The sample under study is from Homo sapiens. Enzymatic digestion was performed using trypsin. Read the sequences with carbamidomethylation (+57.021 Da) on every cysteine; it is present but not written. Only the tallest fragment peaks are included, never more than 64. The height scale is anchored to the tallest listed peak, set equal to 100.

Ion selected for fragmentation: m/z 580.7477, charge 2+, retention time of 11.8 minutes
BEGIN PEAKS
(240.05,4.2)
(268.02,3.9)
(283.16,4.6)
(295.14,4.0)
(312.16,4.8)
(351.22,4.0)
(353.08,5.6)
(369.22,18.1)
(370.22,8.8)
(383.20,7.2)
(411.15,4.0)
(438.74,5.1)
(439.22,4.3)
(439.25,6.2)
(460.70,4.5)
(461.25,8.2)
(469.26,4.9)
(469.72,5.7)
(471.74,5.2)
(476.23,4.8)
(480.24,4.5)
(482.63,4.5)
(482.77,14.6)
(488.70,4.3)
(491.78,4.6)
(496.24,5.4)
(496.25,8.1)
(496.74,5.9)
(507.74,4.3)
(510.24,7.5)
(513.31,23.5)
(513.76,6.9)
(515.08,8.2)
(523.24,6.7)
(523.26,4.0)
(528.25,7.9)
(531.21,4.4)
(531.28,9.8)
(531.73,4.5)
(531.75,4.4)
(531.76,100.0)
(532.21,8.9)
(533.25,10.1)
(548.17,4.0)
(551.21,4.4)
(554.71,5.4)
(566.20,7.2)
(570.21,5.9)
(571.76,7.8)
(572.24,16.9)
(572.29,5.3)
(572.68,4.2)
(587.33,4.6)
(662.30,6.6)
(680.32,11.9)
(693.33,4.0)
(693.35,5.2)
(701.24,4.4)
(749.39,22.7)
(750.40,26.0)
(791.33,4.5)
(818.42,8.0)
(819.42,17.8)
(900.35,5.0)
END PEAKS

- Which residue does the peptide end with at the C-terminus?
  R (arginine).

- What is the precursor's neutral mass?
  1159.481 Da, i.e. (m/z − 1.00728) × 2.

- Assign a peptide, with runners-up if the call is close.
  ANS[Phospho]KS[Phospho]PLQR [secure]

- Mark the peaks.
  353.08 → b3
383.20 → b4-H3PO4
439.22 → y7-H3PO4(2+)
496.24 → y8-H3PO4(2+)
496.74 → y8-H3PO4(2+) isotope
513.31 → y4
531.76 → prec-H3PO4(2+)
572.24 → prec-NH3(2+)
662.30 → y5-H2O
680.32 → y5

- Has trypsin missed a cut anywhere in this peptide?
  Total missed: 1 (after K4).

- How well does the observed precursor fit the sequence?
  The calculated m/z equals 580.7467; accordingly, the error equals +1.8 ppm.

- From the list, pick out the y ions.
  y4 and y5.

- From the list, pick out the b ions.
  b3.